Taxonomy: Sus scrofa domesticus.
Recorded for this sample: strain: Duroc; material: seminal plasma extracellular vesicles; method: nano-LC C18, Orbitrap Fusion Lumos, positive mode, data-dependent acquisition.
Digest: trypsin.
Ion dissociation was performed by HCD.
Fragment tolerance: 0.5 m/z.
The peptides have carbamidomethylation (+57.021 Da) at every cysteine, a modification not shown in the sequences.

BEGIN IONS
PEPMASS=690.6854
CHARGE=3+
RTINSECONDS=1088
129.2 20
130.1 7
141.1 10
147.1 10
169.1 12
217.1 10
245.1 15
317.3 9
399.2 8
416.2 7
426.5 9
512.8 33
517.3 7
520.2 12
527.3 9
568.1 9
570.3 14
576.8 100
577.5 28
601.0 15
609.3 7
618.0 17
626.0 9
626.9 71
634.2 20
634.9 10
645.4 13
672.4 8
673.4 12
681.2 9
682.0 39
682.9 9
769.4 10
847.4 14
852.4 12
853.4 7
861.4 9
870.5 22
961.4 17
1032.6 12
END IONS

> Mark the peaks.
[(147.1, "y1+"), (317.3, "y3+"), (416.2, "y4+"), (645.4, "y6+"), (847.4, "y8+"), (961.4, "y9+"), (1032.6, "y10+"), (601.0, "y12++"), (576.8, "y17+++"), (609.3, "y18+++"), (245.1, "b2+"), (769.4, "b7+"), (870.5, "b8+"), (520.2, "b10++"), (129.2, "y1-H2O+"), (399.2, "y4-NH3+"), (852.4, "b8-H2O+"), (217.1, "a2+")]

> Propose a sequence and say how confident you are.
DEVKPAETPAANSDQTVAVK
Conf.: 0.99

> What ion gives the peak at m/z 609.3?
m/z 609.3 is identified as y18+++, representing the last 18 residues (VKPAETPAANSDQTVAVK), charge 3+.

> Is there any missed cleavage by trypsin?
None.

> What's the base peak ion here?
At m/z 576.8: y17+++, corresponding to the last 17 residues (KPAETPAANSDQTVAVK), charge 3+.